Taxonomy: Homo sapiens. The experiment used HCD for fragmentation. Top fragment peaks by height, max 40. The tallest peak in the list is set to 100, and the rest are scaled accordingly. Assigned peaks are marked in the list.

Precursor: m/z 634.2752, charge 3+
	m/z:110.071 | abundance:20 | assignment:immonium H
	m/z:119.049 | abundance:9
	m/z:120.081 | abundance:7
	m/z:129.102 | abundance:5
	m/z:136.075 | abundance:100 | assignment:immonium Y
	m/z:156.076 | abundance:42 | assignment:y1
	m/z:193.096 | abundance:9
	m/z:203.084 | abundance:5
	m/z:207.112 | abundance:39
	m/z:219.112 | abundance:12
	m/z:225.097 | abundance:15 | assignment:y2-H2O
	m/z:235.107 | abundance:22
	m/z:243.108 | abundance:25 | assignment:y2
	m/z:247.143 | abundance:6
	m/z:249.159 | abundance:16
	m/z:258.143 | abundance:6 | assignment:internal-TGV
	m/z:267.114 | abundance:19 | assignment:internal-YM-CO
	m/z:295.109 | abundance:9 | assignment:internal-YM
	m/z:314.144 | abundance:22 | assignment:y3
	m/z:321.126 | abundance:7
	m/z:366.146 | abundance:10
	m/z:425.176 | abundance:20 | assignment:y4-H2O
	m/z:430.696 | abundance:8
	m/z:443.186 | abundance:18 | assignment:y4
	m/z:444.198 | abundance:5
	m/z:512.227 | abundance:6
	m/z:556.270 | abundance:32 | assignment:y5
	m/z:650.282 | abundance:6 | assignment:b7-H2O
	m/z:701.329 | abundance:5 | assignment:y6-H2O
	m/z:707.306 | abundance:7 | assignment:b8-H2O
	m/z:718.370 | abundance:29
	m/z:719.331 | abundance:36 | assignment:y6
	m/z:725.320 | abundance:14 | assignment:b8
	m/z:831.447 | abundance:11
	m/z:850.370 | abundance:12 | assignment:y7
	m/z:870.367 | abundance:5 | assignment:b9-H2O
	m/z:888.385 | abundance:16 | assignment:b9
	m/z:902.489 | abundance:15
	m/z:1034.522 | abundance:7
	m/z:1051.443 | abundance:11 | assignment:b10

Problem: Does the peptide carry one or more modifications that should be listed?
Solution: No modification to report.

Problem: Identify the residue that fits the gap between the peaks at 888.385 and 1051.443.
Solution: With a residue mass of 163.063, tyrosine (Y) matches the gap of 163.058.

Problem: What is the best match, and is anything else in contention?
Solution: GDHTTGVGYYMYIEASH (confidence 99%)

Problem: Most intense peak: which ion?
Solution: The ion observed at m/z 136.075 is immonium Y. It represents the immonium ion of tyrosine.

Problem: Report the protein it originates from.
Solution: MAM domain-containing protein 2 (MAMDC2, Q7Z304), residues 544 to 560.

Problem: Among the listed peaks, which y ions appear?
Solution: y1, y2, y3, y4, y5, y6 and y7.

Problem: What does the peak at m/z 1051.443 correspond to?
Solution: Identity of m/z 1051.443: b10 - the first 10 residues (GDHTTGVGYY), charge 1+.